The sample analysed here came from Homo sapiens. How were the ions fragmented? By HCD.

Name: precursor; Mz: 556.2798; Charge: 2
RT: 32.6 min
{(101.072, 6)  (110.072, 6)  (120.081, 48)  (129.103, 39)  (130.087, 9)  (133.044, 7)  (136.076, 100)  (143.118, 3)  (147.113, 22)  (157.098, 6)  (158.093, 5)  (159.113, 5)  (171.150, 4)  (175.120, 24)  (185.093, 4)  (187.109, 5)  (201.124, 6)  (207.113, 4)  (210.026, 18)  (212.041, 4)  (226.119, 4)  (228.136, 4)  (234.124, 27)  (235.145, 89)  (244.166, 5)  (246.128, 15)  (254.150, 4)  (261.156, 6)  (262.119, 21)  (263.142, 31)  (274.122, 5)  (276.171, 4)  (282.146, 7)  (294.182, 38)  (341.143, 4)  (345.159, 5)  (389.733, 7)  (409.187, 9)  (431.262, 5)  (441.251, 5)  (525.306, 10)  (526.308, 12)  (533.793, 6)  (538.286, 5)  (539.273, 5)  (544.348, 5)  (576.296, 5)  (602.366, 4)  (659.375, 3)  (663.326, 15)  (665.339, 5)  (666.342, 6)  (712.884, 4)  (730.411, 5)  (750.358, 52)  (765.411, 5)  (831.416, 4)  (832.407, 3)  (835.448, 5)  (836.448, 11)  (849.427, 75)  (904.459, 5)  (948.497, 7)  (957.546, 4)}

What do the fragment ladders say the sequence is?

The precursor m/z of 556.2798 at charge 2+ translates to a neutral mass of 1110.545 Da.

y series, C-terminal residue first, counted from water plus a proton (19.018):
y1 175.120: +156.102 = R
y? 576.296: +401.176 = a gap (residues unknown)
y? 663.326: +87.030 = S
y? 750.358: +87.032 = S
y? 849.427: +99.069 = V
y? 948.497: +99.070 = V
Delta (MH+ - last y): 163.06 = Y

From these steps alone: YVVSS{401.176}R.

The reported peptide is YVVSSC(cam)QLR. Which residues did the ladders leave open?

- C(cam)QL: calculated 401.173, observed 401.176
Whole peptide: calculated 1110.549 Da, measured 1110.545.

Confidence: secure
Fragment assignments: {"imm Q": 101.07, "imm C(cam)": 133.04, "imm Y": 136.08, "y1-NH3": 158.09, "int. VS-CO": 159.11, "y1": 175.12, "int. VS": 187.11, "a2": 235.15, "b2": 263.14, "y4": 576.30, "y5": 663.33, "y6": 750.36, "y7-H2O": 831.42, "y7-NH3": 832.41, "y7": 849.43, "y8": 948.50}